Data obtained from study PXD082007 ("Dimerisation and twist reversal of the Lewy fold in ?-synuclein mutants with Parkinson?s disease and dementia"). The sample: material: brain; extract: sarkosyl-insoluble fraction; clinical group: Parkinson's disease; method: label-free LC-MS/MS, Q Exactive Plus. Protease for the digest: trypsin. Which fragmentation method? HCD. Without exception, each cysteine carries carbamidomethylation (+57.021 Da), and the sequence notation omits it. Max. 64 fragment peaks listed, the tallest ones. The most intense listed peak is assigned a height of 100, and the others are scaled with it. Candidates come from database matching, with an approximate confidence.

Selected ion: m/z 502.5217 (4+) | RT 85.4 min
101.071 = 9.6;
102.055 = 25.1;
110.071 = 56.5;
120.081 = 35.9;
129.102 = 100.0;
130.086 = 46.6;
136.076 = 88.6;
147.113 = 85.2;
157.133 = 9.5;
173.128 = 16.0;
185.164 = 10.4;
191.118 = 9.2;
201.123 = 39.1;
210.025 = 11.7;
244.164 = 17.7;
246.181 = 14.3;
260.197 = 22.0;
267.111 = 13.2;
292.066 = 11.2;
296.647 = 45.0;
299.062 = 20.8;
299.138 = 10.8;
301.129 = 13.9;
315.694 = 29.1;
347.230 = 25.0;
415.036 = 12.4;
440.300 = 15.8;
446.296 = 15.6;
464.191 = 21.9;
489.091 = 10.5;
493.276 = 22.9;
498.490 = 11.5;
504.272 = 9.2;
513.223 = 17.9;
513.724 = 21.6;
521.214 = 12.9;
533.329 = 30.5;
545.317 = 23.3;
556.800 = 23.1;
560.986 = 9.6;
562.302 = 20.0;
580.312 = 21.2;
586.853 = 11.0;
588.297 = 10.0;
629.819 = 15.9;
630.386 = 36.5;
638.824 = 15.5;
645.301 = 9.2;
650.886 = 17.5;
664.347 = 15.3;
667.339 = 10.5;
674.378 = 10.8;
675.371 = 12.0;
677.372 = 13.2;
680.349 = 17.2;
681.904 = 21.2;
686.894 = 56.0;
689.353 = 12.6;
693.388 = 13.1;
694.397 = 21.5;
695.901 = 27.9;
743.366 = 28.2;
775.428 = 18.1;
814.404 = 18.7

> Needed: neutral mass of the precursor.
It is 2006.058 Da, since (m/z − 1.00728) × 4 gives that value.

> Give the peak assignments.
- 147.113: y1
- 246.181: y2
- 347.230: y3
- 446.296: y4
- 533.329: y5
- 630.386: y6
- 315.694: y6++
- 586.853: y11++
- 650.886: y13++
- 694.397: y14++
- 560.986: y17+++
- 464.191: b3
- 521.214: b4
- 588.297: b11++
- 638.824: b12++
- 689.353: b13++
- 129.102: y1-H2O
- 130.086: y1-NH3
- 629.819: b12-H2O++
- 680.349: b13-H2O++
- 299.138: a2
- 173.128: internal VT-CO
- 201.123: internal VT
- 301.129: internal YH
- 110.071: immonium H
- 136.076: immonium Y

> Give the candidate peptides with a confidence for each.
1) YYHGVSGALRATTPSVTVK (0.99)

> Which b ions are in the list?
b3, b4, b11, b12 and b13.

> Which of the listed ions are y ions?
y1, y2, y3, y4, y5, y6, y11, y13, y14 and y17.

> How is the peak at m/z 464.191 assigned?
The ion observed at m/z 464.191 is b3. It represents the first 3 residues (YYH), charge 1+.